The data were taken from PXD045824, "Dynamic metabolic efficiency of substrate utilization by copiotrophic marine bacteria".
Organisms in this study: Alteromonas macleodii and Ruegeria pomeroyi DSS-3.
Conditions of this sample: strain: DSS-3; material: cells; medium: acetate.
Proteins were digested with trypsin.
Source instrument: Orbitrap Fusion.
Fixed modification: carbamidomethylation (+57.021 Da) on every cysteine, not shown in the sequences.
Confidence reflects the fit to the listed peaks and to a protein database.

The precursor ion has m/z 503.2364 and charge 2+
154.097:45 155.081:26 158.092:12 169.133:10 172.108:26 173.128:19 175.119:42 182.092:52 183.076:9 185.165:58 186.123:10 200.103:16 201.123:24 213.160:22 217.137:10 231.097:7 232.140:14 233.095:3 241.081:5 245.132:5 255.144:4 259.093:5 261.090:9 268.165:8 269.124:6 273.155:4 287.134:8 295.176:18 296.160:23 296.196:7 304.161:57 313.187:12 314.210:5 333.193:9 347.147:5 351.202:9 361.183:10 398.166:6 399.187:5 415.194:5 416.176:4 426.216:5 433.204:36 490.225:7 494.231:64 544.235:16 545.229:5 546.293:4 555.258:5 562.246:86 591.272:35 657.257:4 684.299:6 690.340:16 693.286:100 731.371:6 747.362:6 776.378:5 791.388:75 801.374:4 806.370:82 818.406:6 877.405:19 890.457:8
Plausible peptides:
- QALMEEER [99%]
PTMs: none; Theoretical neutral mass: 1004.4597 Da; Precursor mass error: -1.4 ppm; Explained intensity: 61%; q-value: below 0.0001; Species: Ruegeria pomeroyi; Residues whose order the peaks leave open: none
Fragment assignments: 158.092 is y1-NH3, 172.108 is a2, 175.119 is y1, 182.092 is b2-H2O, 183.076 is b2-NH3, 200.103 is b2, 217.137 is internal-LM-CO, 231.097 is internal-EE-CO, 233.095 is internal-ME-CO, 241.081 is internal-EE-H2O, 245.132 is internal-LM, 259.093 is internal-EE, 261.090 is internal-ME, 287.134 is y2-NH3, 295.176 is b3-H2O, 296.160 is b3-NH3, 304.161 is y2, 313.187 is b3, 347.147 is y5++, 415.194 is y3-H2O, 416.176 is y3-NH3, 426.216 is b4-H2O, 433.204 is y3, 494.231 is precursor-H2O++, 544.235 is y4-H2O, 555.258 is b5-H2O, 562.246 is y4, 684.299 is b6-H2O, 693.286 is y5, 806.370 is y6, 877.405 is y7